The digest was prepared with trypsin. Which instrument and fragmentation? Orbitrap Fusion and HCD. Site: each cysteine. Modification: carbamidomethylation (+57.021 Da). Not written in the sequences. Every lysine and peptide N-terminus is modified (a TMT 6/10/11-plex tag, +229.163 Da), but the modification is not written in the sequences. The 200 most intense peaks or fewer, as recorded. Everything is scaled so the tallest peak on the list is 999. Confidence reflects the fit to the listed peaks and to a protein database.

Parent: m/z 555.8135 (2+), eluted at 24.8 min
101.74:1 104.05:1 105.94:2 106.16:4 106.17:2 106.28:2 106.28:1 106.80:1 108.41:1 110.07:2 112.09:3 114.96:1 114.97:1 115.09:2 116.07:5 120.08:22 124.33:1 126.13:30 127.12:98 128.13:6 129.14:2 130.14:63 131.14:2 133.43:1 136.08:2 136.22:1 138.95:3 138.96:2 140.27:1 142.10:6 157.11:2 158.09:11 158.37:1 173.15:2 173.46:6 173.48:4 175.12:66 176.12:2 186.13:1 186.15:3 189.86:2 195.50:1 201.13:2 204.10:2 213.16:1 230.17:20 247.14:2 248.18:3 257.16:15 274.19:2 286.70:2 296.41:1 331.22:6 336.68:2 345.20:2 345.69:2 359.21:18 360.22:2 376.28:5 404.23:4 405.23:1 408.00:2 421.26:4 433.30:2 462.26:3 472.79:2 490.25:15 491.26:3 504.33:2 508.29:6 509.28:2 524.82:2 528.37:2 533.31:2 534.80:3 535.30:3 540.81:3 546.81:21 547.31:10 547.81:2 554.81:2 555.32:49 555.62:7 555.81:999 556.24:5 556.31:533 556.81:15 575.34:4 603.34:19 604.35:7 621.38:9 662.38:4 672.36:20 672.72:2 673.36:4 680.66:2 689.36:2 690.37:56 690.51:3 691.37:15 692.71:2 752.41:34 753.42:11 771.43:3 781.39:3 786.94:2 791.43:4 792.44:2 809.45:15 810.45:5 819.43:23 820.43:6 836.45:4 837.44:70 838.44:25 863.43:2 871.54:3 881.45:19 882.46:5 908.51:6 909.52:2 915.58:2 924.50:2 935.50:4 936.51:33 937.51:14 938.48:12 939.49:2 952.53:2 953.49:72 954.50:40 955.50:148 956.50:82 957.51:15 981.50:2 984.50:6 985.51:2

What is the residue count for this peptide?
It has 7 residues.

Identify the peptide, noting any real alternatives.
EMLSFVR
Chance of being right: 0.99

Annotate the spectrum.
ion	m/z
M immonium	104.05
R-NH3 immonium	112.09
F immonium	120.08
reporter	126.13
reporter	127.12
reporter	128.13
reporter	129.14
reporter	130.14
reporter	131.14
y1-H2O	157.11
y1-NH3	158.09
y1	175.12
y1 13C	176.12
internal-LS	201.13
cleaved tag	230.17
internal-FV	247.14
y2-NH3	257.16
y2	274.19
a1	331.22
b1	359.21
b1 13C	360.22
y3-NH3	404.23
y3	421.26
a2	462.26
b2	490.25
b2 13C	491.26
y4	508.29
p-H2O++	546.81
p-H2O++ 13C	547.31
p-H2O++ 13C2	547.81
p++	555.81
p++ 13C	556.31
p++ 13C2	556.81
a3	575.34
b3	603.34
b3 13C	604.35
y5	621.38
b4-H2O	672.36
b4-H2O 13C	673.36
b4	690.37
b4 13C	691.37
y6	752.41
y6 13C	753.42
a5	809.45
a5 13C	810.45
b5-H2O	819.43
b5-H2O 13C	820.43
b5	837.44
b5 13C	838.44
a6	908.51
a6 13C	909.52
b6	936.51
b6 13C	937.51

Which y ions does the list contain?
y1, y2, y3, y4, y5 and y6.

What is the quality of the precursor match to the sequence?
Theoretical m/z = 555.8126, thus error = +1.7 ppm.